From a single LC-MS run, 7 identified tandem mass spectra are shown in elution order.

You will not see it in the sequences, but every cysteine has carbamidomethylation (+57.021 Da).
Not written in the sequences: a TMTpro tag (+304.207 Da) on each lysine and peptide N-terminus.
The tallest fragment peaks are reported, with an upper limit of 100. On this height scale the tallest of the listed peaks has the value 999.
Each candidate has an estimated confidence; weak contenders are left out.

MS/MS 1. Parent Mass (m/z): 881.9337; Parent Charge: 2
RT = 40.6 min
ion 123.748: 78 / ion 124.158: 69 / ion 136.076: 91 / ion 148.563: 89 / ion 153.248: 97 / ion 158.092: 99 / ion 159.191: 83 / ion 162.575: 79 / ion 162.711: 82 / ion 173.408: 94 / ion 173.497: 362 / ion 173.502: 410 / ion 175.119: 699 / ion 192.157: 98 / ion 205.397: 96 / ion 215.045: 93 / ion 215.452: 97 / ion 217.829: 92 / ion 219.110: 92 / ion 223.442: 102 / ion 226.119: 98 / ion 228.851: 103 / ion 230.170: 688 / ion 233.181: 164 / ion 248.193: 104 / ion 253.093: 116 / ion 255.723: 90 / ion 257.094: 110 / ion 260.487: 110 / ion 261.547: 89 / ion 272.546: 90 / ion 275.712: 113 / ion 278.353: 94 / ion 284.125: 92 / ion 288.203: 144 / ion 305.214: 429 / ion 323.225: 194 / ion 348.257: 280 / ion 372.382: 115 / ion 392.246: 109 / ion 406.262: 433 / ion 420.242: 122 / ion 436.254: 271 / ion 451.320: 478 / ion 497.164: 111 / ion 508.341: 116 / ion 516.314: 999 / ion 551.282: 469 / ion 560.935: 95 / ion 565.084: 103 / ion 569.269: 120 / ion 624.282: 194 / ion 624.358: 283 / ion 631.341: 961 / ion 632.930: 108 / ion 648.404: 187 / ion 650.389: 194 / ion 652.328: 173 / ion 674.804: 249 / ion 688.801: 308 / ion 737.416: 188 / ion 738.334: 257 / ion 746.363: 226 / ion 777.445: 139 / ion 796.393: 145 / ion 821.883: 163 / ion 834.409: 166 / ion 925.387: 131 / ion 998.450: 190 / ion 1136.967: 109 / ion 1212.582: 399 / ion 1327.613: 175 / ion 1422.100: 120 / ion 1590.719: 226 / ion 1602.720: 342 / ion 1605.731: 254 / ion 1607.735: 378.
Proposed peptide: MDTIDHDDEVIR (99%)
PTMs: only the fixed ones
Bonds covered: 10 of 11
From protein: ubiquitinyl hydrolase 1 (Usp9x, A0A0G2K2C7)
Location: 1961-1972
Taxon: Rattus norvegicus
Fragment matches: 158.09 is y1-NH3, 175.12 is y1, 288.20 is y2, 305.21 is cleaved tag, 436.25 is b1, 497.16 is internal HDDE, 516.31 is y4, 551.28 is b2, 624.28 is b8++, 631.34 is y5, 652.33 is b3, 688.80 is b9++, 738.33 is b10++, 746.36 is y6, 998.45 is y8, 1212.58 is y10, 1327.61 is y11

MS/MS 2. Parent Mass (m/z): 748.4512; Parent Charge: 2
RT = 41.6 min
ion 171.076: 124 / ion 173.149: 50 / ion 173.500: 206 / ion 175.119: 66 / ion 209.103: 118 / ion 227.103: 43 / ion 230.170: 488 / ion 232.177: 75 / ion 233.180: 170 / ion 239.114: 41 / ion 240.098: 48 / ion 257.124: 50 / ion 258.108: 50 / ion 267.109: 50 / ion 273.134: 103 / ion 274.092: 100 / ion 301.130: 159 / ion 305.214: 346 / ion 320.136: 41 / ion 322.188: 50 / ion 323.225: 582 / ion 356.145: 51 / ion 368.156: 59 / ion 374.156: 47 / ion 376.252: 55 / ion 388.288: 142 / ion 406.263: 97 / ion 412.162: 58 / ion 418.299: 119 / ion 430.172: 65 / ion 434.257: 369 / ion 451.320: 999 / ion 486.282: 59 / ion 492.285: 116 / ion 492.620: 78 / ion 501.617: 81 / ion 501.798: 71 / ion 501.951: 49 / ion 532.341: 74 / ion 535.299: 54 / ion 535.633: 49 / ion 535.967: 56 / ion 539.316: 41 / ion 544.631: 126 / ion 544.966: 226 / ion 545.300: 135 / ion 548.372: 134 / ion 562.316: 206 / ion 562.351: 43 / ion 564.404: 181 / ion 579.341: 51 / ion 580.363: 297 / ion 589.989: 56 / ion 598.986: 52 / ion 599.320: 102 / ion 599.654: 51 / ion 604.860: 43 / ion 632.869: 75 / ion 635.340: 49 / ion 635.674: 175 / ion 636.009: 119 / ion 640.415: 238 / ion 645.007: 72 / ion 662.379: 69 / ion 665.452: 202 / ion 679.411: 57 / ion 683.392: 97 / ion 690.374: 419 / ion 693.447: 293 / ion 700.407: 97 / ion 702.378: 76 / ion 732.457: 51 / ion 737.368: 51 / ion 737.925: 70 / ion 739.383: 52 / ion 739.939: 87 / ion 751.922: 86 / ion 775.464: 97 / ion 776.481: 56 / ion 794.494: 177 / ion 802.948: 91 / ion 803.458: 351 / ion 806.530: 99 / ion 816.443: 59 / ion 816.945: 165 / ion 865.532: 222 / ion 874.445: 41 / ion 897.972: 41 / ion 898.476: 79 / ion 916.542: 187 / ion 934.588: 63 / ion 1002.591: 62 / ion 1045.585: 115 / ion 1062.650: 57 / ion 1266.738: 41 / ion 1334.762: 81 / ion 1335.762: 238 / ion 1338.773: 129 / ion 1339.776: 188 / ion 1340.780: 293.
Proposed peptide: EQQILEK (98%)
PTMs: only the fixed ones
Bonds covered: 6 of 6
Fragment matches: 305.21 is cleaved tag, 406.26 is a1, 434.26 is b1, 451.32 is y1, 562.32 is b2, 562.35 is y2-H2O, 580.36 is y2, 662.38 is a3, 690.37 is b3, 693.45 is y3, 739.94 is parent-NH3++, 775.46 is a4, 803.46 is b4, 806.53 is y4, 916.54 is b5, 934.59 is y5, 1045.59 is b6, 1062.65 is y6

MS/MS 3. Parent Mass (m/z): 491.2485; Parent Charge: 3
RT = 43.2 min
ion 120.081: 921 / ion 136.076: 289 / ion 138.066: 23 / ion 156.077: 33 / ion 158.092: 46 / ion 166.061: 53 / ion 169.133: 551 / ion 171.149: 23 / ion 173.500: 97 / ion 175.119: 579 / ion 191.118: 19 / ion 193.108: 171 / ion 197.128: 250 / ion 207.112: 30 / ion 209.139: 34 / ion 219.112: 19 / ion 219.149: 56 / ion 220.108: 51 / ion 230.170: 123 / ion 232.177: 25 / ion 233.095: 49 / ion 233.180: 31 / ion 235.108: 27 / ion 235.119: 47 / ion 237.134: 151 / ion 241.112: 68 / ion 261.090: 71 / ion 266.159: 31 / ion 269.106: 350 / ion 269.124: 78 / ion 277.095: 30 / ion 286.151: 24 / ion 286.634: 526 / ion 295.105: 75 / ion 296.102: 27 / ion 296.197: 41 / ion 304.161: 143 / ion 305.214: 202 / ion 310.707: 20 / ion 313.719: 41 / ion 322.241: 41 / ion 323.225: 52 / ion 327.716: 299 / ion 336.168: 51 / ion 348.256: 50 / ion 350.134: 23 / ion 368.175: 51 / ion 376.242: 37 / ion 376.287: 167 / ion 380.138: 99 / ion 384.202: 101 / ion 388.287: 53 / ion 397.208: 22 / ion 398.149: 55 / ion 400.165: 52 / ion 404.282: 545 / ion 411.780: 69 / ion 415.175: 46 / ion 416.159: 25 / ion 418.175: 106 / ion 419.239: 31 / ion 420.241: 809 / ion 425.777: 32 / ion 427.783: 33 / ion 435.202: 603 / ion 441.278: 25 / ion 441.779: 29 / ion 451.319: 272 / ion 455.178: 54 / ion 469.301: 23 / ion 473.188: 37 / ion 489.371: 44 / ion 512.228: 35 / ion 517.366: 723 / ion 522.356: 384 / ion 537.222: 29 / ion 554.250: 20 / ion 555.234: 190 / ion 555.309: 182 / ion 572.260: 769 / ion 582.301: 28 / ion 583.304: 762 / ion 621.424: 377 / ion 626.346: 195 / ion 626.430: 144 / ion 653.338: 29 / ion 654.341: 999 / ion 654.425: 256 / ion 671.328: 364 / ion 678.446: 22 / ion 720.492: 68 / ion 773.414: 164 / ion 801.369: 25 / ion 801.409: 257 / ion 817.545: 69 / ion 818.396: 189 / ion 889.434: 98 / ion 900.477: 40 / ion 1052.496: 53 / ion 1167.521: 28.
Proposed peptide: DYAFVHMER (99%)
PTMs: only the fixed ones
Bonds covered: 8 of 8
Fragment matches: 120.08 is imm. F, 136.08 is imm. Y, 158.09 is y1-NH3, 175.12 is y1, 191.12 is internal AF-CO, 207.11 is internal YA-CO, 209.14 is internal VH-CO, 219.11 is internal AF, 233.10 is internal ME-CO, 235.11 is internal YA, 237.13 is internal VH, 241.11 is internal HM-CO, 261.09 is internal ME, 269.11 is internal HM, 286.15 is y2-H2O, 286.63 is y4++, 304.16 is y2, 305.21 is cleaved tag, 336.17 is y5++, 368.18 is internal VHM, 380.14 is internal HME-H2O, 384.20 is internal FVH, 398.15 is internal HME, 418.18 is y3-NH3, 420.24 is b1, 435.20 is y3, 554.25 is y4-H2O, 555.23 is y4-NH3, 555.31 is a2, 572.26 is y4, 583.30 is b2, 626.35 is a3, 654.34 is b3, 671.33 is y5, 773.41 is a4, 801.37 is y6-NH3, 801.41 is b4, 818.40 is y6, 889.43 is y7, 900.48 is b5, 1052.50 is y8

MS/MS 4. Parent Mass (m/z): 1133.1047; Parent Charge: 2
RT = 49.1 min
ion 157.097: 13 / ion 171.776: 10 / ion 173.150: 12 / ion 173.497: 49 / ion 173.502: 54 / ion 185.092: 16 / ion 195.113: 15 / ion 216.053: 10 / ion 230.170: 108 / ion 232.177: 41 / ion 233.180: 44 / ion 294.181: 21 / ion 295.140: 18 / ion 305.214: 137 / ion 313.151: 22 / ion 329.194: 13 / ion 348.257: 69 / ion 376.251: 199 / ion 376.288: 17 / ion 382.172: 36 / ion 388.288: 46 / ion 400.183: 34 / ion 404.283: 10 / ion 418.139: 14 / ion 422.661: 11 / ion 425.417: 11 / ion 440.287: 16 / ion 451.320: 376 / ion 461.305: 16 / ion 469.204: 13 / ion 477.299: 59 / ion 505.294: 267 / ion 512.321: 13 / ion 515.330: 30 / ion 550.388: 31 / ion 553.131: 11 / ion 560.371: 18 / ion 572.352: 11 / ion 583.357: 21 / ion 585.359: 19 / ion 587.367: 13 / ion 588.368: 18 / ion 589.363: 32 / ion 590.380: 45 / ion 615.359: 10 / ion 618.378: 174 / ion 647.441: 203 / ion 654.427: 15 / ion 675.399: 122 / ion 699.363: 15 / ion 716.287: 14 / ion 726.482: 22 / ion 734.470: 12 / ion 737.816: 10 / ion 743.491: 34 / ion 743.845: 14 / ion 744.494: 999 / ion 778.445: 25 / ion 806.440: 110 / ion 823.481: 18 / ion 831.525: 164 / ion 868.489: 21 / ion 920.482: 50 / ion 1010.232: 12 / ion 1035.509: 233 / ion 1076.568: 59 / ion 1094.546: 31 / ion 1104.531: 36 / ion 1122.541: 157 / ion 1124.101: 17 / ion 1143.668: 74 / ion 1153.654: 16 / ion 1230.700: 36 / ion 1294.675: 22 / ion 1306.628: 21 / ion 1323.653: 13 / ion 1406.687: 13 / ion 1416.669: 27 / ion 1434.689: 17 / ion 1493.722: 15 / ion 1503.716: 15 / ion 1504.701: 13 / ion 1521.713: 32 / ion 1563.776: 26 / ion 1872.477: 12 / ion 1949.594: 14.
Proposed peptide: AELGMNDSPSQSPPVK (99%)
PTMs: only the fixed ones
Bonds covered: 14 of 15
From protein: Propionate--CoA ligase (Acss2, A0A8I6GJ11)
Location: 270-285
Taxon: Rattus norvegicus
Fragment matches: 157.10 is internal SP-CO, 185.09 is internal SP, 195.11 is internal PP, 294.18 is internal PPV, 295.14 is internal PSQ-H2O, 305.21 is cleaved tag, 313.15 is internal PSQ, 348.26 is a1, 376.25 is b1, 400.18 is internal SPSQ, 418.14 is internal GMND, 451.32 is y1, 477.30 is a2, 505.29 is b2, 550.39 is y2, 590.38 is a3, 618.38 is b3, 647.44 is y3, 675.40 is b4, 726.48 is y4-H2O, 744.49 is y4, 778.45 is a5, 806.44 is b5, 831.53 is y5, 920.48 is b6, 1035.51 is b7, 1094.55 is a8, 1104.53 is b8-H2O, 1122.54 is b8, 1124.10 is parent-H2O++, 1143.67 is y8, 1230.70 is y9, 1306.63 is b10, 1406.69 is a11, 1416.67 is b11-H2O, 1434.69 is b11, 1493.72 is a12, 1503.72 is b12-H2O, 1504.70 is b12-NH3, 1521.71 is b12

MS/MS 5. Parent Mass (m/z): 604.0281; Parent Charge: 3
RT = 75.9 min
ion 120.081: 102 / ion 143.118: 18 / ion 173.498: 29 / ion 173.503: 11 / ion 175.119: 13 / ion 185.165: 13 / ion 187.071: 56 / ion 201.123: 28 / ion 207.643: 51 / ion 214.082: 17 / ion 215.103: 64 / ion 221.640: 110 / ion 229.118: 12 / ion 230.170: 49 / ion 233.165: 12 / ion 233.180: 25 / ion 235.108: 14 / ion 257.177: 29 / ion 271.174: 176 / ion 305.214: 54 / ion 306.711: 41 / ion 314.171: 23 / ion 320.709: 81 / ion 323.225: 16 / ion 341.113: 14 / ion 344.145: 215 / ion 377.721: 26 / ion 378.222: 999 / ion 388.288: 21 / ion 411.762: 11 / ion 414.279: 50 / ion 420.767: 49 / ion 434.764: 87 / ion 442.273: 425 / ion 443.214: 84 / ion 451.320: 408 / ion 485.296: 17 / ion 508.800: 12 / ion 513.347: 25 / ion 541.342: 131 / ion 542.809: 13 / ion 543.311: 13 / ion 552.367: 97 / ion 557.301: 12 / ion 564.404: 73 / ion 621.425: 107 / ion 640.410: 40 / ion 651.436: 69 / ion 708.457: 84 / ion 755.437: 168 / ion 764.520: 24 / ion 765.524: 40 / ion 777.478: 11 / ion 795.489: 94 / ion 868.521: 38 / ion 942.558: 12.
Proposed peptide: HVVDLFSSGIK (99%)
PTMs: only the fixed ones
Bonds covered: 10 of 10
From protein: Probable N-acetyltransferase family 8 member 5 (Nat8f5, Q9QXS7)
Location: 16-26
Taxon: Rattus norvegicus
Fragment matches: 120.08 is imm. F, 201.12 is internal DL-CO, 215.10 is internal VD, 221.64 is b1++, 229.12 is internal DL, 235.11 is internal FS, 271.17 is b2++, 305.21 is cleaved tag, 314.17 is internal VVD, 320.71 is b3++, 378.22 is b4++, 414.28 is a1, 434.76 is b5++, 442.27 is b1, 451.32 is y1, 513.35 is a2, 541.34 is b2, 542.81 is b7-H2O++, 543.31 is b7-H2O++ iso1, 564.40 is y2, 621.43 is y3, 640.41 is b3, 708.46 is y4, 755.44 is b4, 777.48 is y5-H2O, 795.49 is y5, 868.52 is b5, 942.56 is y6

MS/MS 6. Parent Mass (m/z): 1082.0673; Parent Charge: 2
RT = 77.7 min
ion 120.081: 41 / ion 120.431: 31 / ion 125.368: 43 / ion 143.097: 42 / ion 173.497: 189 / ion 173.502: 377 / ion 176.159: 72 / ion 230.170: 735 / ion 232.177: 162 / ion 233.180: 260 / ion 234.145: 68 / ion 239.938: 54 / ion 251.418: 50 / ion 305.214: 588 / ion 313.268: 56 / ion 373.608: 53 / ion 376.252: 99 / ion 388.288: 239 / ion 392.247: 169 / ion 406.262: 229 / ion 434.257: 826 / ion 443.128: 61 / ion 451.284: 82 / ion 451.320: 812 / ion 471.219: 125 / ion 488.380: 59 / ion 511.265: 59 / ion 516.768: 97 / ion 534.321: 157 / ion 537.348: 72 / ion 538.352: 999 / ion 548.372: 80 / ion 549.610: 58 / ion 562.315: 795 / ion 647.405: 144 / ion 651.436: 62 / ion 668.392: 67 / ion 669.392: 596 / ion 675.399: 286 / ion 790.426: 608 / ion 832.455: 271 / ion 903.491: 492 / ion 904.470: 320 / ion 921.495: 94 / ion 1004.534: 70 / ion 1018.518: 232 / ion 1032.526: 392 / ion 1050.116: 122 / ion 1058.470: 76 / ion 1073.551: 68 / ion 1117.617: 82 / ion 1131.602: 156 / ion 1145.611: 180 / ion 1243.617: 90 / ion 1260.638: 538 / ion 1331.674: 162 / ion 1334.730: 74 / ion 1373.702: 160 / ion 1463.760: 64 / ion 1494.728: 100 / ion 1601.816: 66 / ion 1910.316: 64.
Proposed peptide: EQLDNQLDAYMSK (99%)
PTMs: only the fixed ones
Bonds covered: 12 of 12
Fragment matches: 305.21 is cleaved tag, 406.26 is a1, 434.26 is b1, 451.32 is y1, 471.22 is internal QLDN, 534.32 is a2, 538.35 is y2, 562.32 is b2, 647.41 is a3, 669.39 is y3, 675.40 is b3, 790.43 is b4, 832.46 is y4, 903.49 is y5, 904.47 is b5, 1004.53 is a6, 1018.52 is y6, 1032.53 is b6, 1073.55 is parent-NH3++, 1117.62 is a7, 1131.60 is y7, 1145.61 is b7, 1243.62 is b8-NH3, 1260.64 is b8, 1331.67 is b9, 1373.70 is y9, 1494.73 is b10, 1601.82 is y11

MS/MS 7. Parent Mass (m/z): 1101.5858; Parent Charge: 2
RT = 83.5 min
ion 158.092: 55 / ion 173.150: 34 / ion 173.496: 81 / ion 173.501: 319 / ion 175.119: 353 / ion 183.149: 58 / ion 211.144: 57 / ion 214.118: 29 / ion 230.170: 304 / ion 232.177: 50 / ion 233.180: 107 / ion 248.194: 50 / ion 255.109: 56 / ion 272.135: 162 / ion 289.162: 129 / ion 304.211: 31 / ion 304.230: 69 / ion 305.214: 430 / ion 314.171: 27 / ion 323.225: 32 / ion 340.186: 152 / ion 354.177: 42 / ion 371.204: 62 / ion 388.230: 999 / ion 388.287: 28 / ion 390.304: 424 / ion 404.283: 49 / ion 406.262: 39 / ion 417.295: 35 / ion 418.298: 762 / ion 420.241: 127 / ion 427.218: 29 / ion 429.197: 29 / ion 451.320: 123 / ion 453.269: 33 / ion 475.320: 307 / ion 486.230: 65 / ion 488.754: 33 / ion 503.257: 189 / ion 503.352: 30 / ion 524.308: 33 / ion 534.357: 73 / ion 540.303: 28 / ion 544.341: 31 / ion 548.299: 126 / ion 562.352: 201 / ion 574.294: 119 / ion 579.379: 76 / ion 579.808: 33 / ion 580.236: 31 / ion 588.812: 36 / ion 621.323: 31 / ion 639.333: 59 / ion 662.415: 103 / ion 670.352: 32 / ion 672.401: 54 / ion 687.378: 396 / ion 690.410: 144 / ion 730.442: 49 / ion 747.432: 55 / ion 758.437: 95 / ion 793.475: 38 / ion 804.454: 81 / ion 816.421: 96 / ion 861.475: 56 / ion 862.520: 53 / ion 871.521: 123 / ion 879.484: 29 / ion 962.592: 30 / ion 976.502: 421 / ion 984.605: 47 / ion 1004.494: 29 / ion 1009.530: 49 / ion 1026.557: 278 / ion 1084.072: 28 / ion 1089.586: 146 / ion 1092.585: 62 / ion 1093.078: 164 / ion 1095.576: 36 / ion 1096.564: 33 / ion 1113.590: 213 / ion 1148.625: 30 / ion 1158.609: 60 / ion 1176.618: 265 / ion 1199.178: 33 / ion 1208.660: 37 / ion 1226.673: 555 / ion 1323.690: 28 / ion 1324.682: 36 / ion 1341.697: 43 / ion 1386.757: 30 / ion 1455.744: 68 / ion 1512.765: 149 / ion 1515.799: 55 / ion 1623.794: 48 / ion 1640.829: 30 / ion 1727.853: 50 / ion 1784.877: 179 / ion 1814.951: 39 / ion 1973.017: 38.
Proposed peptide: LGSQGGGDLSPLELADVNR (99%)
PTMs: only the fixed ones
Bonds covered: 17 of 18
From protein: Protein FAM234B (Fam234b, D3ZWJ9)
Location: 141-159
Taxon: Rattus norvegicus
Fragment matches: 158.09 is y1-NH3, 175.12 is y1, 183.15 is internal PL-CO, 211.14 is internal PL, 214.12 is internal VN, 272.14 is y2-NH3, 289.16 is y2, 305.21 is cleaved tag, 314.17 is internal ELA, 340.19 is internal PLE, 371.20 is y3-NH3, 388.23 is y3, 390.30 is a1, 418.30 is b1, 427.22 is internal SPLE, 429.20 is internal ELAD, 453.27 is internal PLEL, 475.32 is b2, 486.23 is y4-NH3, 503.26 is y4, 524.31 is internal PLELA, 534.36 is a3, 544.34 is b3-H2O, 562.35 is b3, 574.29 is y5, 639.33 is internal PLELAD, 662.42 is a4, 670.35 is y6-NH3, 672.40 is b4-H2O, 687.38 is y6, 690.41 is b4, 747.43 is b5, 804.45 is b6, 816.42 is y7, 861.48 is b7, 976.50 is b8, 1009.53 is y9-NH3, 1026.56 is y9, 1089.59 is b9, 1092.59 is parent-H2O++, 1093.08 is parent-NH3++, 1095.58 is y10-H2O, 1096.56 is y10-NH3, 1113.59 is y10, 1148.63 is a10, 1158.61 is b10-H2O, 1176.62 is b10, 1208.66 is y11-H2O, 1226.67 is y11, 1323.69 is y12-H2O, 1324.68 is y12-NH3, 1341.70 is y12, 1386.76 is b12, 1455.74 is y14, 1512.77 is y15, 1515.80 is b13, 1623.79 is y16-NH3, 1640.83 is y16, 1727.85 is y17, 1784.88 is y18, 1814.95 is b16

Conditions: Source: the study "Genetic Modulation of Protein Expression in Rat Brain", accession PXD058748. The origin of the sample is Rattus norvegicus. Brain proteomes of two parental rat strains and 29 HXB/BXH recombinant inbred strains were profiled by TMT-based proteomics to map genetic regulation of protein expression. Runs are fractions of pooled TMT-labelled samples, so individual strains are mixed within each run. Conditions of this sample: material: whole brain. Protease used: trypsin. Acquisition details: instrument Orbitrap Fusion, fragmentation HCD.